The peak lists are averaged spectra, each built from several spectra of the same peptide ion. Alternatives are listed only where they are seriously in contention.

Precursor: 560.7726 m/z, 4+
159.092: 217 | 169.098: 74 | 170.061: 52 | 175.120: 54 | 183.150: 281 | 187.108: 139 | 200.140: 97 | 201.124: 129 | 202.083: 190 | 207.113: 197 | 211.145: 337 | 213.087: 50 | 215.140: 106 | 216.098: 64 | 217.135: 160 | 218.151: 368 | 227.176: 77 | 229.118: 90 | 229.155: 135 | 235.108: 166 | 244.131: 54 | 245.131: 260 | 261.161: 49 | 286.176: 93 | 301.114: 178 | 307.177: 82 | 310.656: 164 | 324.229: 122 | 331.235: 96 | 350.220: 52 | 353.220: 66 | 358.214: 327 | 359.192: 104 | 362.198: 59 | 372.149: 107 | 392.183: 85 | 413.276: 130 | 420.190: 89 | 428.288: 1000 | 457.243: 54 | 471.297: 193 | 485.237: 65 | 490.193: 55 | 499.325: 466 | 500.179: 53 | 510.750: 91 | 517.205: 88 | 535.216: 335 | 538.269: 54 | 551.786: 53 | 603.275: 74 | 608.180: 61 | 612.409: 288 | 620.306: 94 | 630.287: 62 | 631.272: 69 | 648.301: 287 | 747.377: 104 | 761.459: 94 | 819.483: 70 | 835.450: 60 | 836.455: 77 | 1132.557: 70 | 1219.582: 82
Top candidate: YAGQDIVSNASCTTNCLAPLAK, 99%
Monoisotopic mass: 2239.0613 Da; Protein: Glyceraldehyde-3-phosphate dehydrogenase A (gapA, P0A9B2)
Fragment ions: 169.098 = internal AP, 183.150 = internal PL-CO, 187.108 = internal VS, 200.140 = y2-H2O, 201.124 = y2-NH3, 202.083 = internal SN, 207.113 = a2, 211.145 = internal PL, 216.098 = internal TN, 218.151 = y2, 229.118 = internal DI, 235.108 = b2, 301.114 = internal GQD, 331.235 = y3, 353.220 = internal APLA, 358.214 = y7^2, 372.149 = internal AGQD, 420.190 = b4, 428.288 = y4, 457.243 = y9-NH3^2, 499.325 = y5, 517.205 = b5-H2O, 535.216 = b5, 612.409 = y6, 620.306 = a6, 630.287 = b6-H2O, 631.272 = b6-NH3, 648.301 = b6

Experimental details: Species of origin: Escherichia coli. Fragmentation = HCD.